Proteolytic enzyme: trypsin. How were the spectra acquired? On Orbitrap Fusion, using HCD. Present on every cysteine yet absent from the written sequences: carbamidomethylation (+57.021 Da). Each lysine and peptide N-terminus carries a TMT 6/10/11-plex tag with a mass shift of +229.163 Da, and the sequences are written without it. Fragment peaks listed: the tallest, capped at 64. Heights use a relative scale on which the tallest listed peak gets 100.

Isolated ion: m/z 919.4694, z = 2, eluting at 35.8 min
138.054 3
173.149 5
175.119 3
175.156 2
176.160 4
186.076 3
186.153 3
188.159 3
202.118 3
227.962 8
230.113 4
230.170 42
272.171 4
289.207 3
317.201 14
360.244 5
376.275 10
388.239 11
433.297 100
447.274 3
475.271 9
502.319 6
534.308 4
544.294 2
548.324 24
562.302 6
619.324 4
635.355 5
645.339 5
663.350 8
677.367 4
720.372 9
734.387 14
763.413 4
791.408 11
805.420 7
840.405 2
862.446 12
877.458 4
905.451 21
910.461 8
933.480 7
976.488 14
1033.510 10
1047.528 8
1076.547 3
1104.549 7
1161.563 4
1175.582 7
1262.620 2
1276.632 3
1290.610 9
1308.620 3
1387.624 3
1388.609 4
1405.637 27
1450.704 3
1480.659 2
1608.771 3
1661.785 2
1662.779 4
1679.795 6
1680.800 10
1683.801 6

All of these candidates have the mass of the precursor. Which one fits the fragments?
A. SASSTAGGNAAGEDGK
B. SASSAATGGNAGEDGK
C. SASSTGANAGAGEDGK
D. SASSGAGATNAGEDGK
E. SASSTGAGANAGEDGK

Select C (SASSTGANAGAGEDGK). b and y ions that find a matching peak: 21 for A, 19 for B, 26 for C, 18 for D and 22 for E.

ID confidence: very high, 99%
Fragment assignments: 230.113 internal TGA | 230.170 intact tag | 289.207 a1 | 317.201 b1 | 360.244 a2 | 376.275 y1 | 388.239 b2 | 433.297 y2 | 447.274 a3 | 475.271 b3 | 534.308 a4 | 544.294 b4-H2O | 548.324 y3 | 562.302 b4 | 635.355 a5 | 645.339 b5-H2O | 663.350 b5 | 677.367 y4 | 720.372 b6 | 734.387 y5 | 763.413 a7 | 791.408 b7 | 805.420 y6 | 862.446 y7 | 877.458 a8 | 905.451 b8 | 910.461 prec-H2O^2 | 933.480 y8 | 976.488 b9 | 1033.510 b10 | 1047.528 y9 | 1076.547 a11 | 1104.549 b11 | 1161.563 b12 | 1175.582 y11 | 1262.620 a13 | 1276.632 y12 | 1290.610 b13 | 1387.624 b14-H2O | 1388.609 b14-NH3 | 1405.637 b14 | 1450.704 y14